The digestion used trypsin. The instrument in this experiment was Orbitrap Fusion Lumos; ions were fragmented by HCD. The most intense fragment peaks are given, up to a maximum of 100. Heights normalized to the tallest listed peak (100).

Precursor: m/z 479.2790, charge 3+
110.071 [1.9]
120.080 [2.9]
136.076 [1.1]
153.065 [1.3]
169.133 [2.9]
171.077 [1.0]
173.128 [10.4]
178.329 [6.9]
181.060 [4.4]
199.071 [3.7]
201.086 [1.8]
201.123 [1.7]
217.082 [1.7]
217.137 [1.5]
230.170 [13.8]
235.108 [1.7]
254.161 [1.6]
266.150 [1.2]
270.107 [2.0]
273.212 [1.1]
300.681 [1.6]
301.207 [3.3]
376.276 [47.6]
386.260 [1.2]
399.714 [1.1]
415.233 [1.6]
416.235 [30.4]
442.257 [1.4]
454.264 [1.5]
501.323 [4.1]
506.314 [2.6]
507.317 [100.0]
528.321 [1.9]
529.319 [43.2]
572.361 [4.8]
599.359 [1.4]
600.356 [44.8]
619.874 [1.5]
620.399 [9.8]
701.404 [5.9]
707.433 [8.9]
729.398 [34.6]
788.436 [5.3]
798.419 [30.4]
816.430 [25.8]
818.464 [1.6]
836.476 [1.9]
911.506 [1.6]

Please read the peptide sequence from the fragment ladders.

Since the precursor at m/z 479.2790 has charge 3+, its neutral mass is 1434.815 Da.

y ladder from the C-terminus, baseline water + proton = 19.018:
y1 376.276: +357.258 = K(+229.16)
y2 507.317: +131.041 = M
y3 620.399: +113.082 = L/I
y4 707.433: +87.034 = S
y5 836.476: +129.043 = E
Going from the last y ion to the whole peptide (MH+): 599.35 = an unresolved gap

b series, N-terminal end first, starting from the mass of a proton (1.007):
b 600.356: +599.349 = an unresolved gap
b 729.398: +129.042 = E
b 816.430: +87.032 = S
Delta (MH+ - H2O - last b): 601.38 = an unresolved gap

Result: [gap 599.349]ESLMK(tmt), incomplete where a mass is shown. L = Leu or Ile.

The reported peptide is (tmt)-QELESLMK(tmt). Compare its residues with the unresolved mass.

599.349: (tmt)-QEL, 599.348 by calculation
Whole peptide: calculated 1434.816 Da, measured 1434.815.

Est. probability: 99%
What each peak is: 173.128 = internal-SL-CO | 199.071 = internal-ES-H2O | 201.123 = internal-SL | 217.082 = internal-ES | 230.170 = intact tag | 254.161 = y2(2+) | 376.276 = y1 | 507.317 = y2 | 572.361 = a3 | 600.356 = b3 | 620.399 = y3 | 701.404 = a4 | 707.433 = y4 | 729.398 = b4 | 788.436 = a5 | 798.419 = b5-H2O | 816.430 = b5 | 818.464 = y5-H2O | 836.476 = y5 | 911.506 = b6-H2O